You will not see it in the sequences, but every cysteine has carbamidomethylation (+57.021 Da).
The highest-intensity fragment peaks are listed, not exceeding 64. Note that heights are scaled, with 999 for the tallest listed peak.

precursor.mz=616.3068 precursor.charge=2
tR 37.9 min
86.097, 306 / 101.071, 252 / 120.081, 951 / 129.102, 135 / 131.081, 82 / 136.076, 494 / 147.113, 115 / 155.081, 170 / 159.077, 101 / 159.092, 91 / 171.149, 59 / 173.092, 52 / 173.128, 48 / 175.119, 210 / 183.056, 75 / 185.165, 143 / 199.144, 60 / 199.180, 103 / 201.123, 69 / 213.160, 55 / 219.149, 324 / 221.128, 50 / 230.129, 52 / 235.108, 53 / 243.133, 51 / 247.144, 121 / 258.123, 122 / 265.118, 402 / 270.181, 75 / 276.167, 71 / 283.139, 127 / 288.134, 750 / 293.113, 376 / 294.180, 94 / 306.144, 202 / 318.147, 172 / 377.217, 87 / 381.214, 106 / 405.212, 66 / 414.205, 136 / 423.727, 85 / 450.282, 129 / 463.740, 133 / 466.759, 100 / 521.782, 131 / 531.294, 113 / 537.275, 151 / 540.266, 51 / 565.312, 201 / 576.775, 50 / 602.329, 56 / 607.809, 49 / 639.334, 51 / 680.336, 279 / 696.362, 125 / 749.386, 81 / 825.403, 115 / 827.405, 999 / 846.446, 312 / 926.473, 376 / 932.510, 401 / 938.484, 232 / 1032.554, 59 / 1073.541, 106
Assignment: GTFVFDDFKR (confident)
Monoisotopic mass: 1230.6033 Da; Precursor mass error: -3.5 ppm; Explained intensity: 47%; From protein: Elongation factor 1-gamma (PSYICH_LOCUS10838, A0A9P0D676); Measured neutral mass: 1230.599 Da
Interpreted peaks:
120.081,Imm-F
131.081,a2+
159.077,b2+
175.119,y1+
219.149,FV-CO internal
247.144,FV internal
288.134,b3-H2O+
306.144,b3+
377.217,a4+
405.212,b4+
414.205,y6++
450.282,y3+
463.740,y7++
537.275,y8++
565.312,y4+
680.336,y5+
827.405,y6+
926.473,y7+
1073.541,y8+

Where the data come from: organism=Psylliodes chrysocephalus. The sample: material: whole body, adult females (pool of 4). Digestion was done with trypsin. The peptide ions were fragmented by HCD; the mass spectrometer was Q Exactive.